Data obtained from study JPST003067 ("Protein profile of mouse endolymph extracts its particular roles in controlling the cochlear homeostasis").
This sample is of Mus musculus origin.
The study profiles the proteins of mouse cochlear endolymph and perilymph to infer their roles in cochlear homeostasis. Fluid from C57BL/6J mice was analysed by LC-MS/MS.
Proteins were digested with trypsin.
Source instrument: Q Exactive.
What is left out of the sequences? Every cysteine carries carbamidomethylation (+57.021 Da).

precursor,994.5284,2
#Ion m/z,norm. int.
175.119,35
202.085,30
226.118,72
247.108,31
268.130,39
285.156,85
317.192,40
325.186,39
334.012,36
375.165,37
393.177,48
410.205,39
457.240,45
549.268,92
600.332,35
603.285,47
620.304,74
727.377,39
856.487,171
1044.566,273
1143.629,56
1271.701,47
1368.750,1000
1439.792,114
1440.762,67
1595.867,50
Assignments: y1 (175.119), internal PQ (226.118), b2-H2O (247.108), internal QK[Formyl] (285.156), y3 (317.192), internal K[Formyl]AP (325.186), b3-H2O (375.165), b3 (393.177), internal TQK[Formyl]A (457.240), b4 (549.268), b5-NH3 (603.285), b5 (620.304), y8 (856.487), y10 (1044.566), y11 (1143.629), y12 (1271.701), y13 (1368.750), y14 (1439.792), y15 (1595.867)
Peptide candidates: {"YTQK[Formyl]APQVSTPTLVEAAR": "90%"}
PTMs: formylation on K4
Theoretical neutral mass: 1987.0375 Da
Precursor error: +2.4 ppm
Bond coverage: 9 of 17
Protein match: Albumin (Alb, P07724)
Position in protein: 435-452
Species: Mus musculus
Precursor neutral mass: 1987.042 Da